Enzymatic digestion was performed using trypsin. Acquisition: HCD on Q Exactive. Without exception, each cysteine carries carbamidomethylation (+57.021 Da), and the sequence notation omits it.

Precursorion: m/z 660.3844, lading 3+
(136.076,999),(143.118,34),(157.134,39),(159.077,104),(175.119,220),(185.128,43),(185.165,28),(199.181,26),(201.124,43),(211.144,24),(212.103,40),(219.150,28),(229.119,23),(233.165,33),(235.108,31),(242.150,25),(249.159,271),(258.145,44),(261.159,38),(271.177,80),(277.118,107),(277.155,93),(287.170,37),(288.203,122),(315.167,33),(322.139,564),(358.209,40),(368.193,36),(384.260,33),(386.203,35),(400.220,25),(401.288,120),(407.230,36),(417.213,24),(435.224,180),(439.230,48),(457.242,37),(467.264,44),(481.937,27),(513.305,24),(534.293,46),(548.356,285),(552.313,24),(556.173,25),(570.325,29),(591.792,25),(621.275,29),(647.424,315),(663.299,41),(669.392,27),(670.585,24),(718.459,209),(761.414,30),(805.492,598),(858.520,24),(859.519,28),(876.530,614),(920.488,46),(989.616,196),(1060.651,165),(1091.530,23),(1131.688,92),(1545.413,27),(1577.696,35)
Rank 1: SAYIVGSGLAALASAVFLIR
Conf.: very high, 99%
Competing matches: none close
Modifications: none | Precursor error: +3.1 ppm | Intensity explained: 84% | Bond coverage: 15 of 19 | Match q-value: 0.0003 | Precursor neutral mass: 1978.131 Da | Order not fixed by the main ion series: S1-A2, G6-L9
Marked peaks:
(136.076,999) (Imm-Y),(143.118,34) (?),(157.134,39) (LA-CO internal),(159.077,104) (b2+),(175.119,220) (y1+),(185.128,43) (LA internal),(185.165,28) (?),(199.181,26) (?),(201.124,43) (?),(211.144,24) (?),(212.103,40) (?),(219.150,28) (?),(229.119,23) (?),(233.165,33) (FL-CO internal),(235.108,31) (AY internal),(242.150,25) (GLA internal),(249.159,271) (YI-CO internal),(258.145,44) (SGL internal),(261.159,38) (FL internal),(271.177,80) (y2-NH3+),(277.118,107) (?),(277.155,93) (YI internal),(287.170,37) (?),(288.203,122) (y2+),(315.167,33) (GSGL internal),(322.139,564) (b3+),(358.209,40) (?),(368.193,36) (?),(384.260,33) (y3-NH3+),(386.203,35) (?),(400.220,25) (?),(401.288,120) (y3+),(407.230,36) (a4+),(417.213,24) (b4-H2O+),(435.224,180) (b4+),(439.230,48) (?),(457.242,37) (?),(467.264,44) (?),(481.937,27) (?),(513.305,24) (?),(534.293,46) (b5+),(548.356,285) (y4+),(552.313,24) (?),(556.173,25) (?),(570.325,29) (?),(591.792,25) (?),(621.275,29) (?),(647.424,315) (y5+),(663.299,41) (?),(669.392,27) (?),(670.585,24) (?),(718.459,209) (y6+),(761.414,30) (?),(805.492,598) (y7+),(858.520,24) (y8-H2O+),(859.519,28) (?),(876.530,614) (y8+),(920.488,46) (?),(989.616,196) (y9+),(1060.651,165) (y10+),(1091.530,23) (?),(1131.688,92) (y11+),(1545.413,27) (?),(1577.696,35) (?)